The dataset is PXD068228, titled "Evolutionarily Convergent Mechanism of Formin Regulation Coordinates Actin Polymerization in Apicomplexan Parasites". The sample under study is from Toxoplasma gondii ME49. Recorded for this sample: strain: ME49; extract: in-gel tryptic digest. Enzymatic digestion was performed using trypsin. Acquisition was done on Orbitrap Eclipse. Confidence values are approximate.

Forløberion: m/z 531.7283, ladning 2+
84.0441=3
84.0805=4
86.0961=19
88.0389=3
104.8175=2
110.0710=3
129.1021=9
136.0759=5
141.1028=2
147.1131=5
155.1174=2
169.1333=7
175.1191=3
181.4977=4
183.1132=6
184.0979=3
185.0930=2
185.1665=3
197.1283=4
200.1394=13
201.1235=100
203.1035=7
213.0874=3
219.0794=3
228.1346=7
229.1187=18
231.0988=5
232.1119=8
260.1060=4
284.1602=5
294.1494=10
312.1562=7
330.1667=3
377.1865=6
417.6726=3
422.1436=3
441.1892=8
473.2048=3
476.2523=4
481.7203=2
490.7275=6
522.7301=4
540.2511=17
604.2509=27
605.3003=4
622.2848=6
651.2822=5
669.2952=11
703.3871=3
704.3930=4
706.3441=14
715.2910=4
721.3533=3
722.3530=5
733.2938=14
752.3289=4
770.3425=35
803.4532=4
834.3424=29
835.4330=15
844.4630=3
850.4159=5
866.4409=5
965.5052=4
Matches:
  DLTEYM[Oxidation]M[Oxidation]K (confidence 99%)
Modifications: oxidation on M6 and oxidation on M7 | Formula: C44H71N9O17S2 | Monoisotopic mass: 1061.4409 Da | Precursor mass error: +1.0 ppm | Cleavages seen: 6 of 7 | Source protein: Actin (ACT1, P53476)
Fragment assignments:
84.0441=3 immonium E-H2O
84.0805=4 immonium K-NH3
86.0961=19 immonium L/I
88.0389=3 a1
104.8175=2 unknown
110.0710=3 unknown
129.1021=9 y1-H2O
136.0759=5 immonium Y
141.1028=2 unknown
147.1131=5 y1
155.1174=2 unknown
169.1333=7 unknown
175.1191=3 unknown
181.4977=4 unknown
183.1132=6 unknown
184.0979=3 unknown
185.0930=2 unknown
185.1665=3 unknown
197.1283=4 unknown
200.1394=13 unknown
201.1235=100 a2
203.1035=7 internal-TE-CO
213.0874=3 internal-TE-H2O
219.0794=3 unknown
228.1346=7 unknown
229.1187=18 b2
231.0988=5 internal-TE
232.1119=8 unknown
260.1060=4 unknown
284.1602=5 unknown
294.1494=10 y2
312.1562=7 b3-H2O
330.1667=3 b3
377.1865=6 y3-CH4SO
417.6726=3 y6 2+
422.1436=3 unknown
441.1892=8 y3
473.2048=3 unknown
476.2523=4 unknown
481.7203=2 unknown
490.7275=6 unknown
522.7301=4 parent-H2O 2+
540.2511=17 y4-CH4SO
604.2509=27 y4
605.3003=4 unknown
622.2848=6 unknown
651.2822=5 unknown
669.2952=11 y5-CH4SO
703.3871=3 unknown
704.3930=4 unknown
706.3441=14 unknown
715.2910=4 y5-H2O
721.3533=3 unknown
722.3530=5 unknown
733.2938=14 y5
752.3289=4 unknown
770.3425=35 y6-CH4SO
803.4532=4 unknown
834.3424=29 y6
835.4330=15 unknown
844.4630=3 unknown
850.4159=5 unknown
866.4409=5 unknown
965.5052=4 unknown